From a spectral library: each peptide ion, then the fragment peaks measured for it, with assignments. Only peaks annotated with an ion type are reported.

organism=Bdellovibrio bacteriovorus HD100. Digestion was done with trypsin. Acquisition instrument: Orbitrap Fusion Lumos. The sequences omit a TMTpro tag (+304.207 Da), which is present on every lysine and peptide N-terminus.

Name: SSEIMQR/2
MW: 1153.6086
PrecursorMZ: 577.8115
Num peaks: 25
175.119 621 y1
286.151 276 y2-NH3
303.177 114 y2
305.215 60 whole tag
330.166 52 y5-NH3++
364.252 31 a1
373.189 42 y6-H2O++
392.247 116 b1
417.192 212 y3-NH3
434.218 114 y3
451.285 31 a2
479.278 76 b2
530.275 83 y4-NH3
547.302 572 y4
568.807 68 precursor-H2O++
569.301 66 precursor-NH3++
580.326 109 a3
590.313 65 b3-H2O
608.321 999 b3
676.344 112 y5
693.411 154 a4
721.405 811 b4
763.375 158 y6
824.452 61 a5
852.446 445 b5
Estimated confidence: very high, 99%

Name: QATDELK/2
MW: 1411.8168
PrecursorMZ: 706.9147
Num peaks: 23
305.214 328 whole tag
405.277 166 a1
417.162 29 int. ATDE
433.272 999 b1
451.320 791 y1
476.315 104 a2
504.310 388 b2
564.403 395 y2
577.362 38 a3
605.358 266 b3
675.432 133 y3-H2O
693.445 702 y3
697.910 239 precursor-H2O++
703.360 37 b4-NH3
720.383 926 b4
808.472 309 y4
821.432 167 a5
849.426 807 b5
891.508 37 y5-H2O
909.520 387 y5
934.516 110 a6
962.509 608 b6
980.554 699 y6
Estimated confidence: very high, 99%

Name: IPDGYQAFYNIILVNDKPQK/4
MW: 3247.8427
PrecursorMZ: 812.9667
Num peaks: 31
136.075 501 Y immonium
278.113 162 int. YN
292.129 114 int. YQ
305.214 168 whole tag
338.718 55 y3++
390.303 72 a1
391.197 113 int. YNI
418.297 999 b1
425.181 105 int. FYN
451.318 320 y1
554.870 406 y4++
561.228 155 int. PDGYQ
612.384 97 y5++
630.377 154 b3
662.377 104 int. NDK
669.403 510 y6++
676.430 782 y3
687.398 723 b4
718.937 458 y7++
775.481 604 y8++
822.470 88 a5
832.022 490 y9++
850.461 425 b5
945.586 129 y11++
978.519 209 b6
1027.116 70 y12++
1049.556 449 b7
1196.626 193 b8
1337.801 89 y6
1436.867 60 y7
1549.950 56 y8
Estimated confidence: very high, 99%

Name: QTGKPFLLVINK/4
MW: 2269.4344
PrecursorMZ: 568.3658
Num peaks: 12
305.213 117 whole tag
433.273 55 b1
451.319 233 y1
512.324 999 b4++
548.336 90 y2-NH3
565.361 392 y2
634.381 525 b6++
678.446 275 y3
690.927 491 b7++
747.469 375 b8++
777.514 55 y4
797.002 78 b9++
Estimated confidence: very high, 99%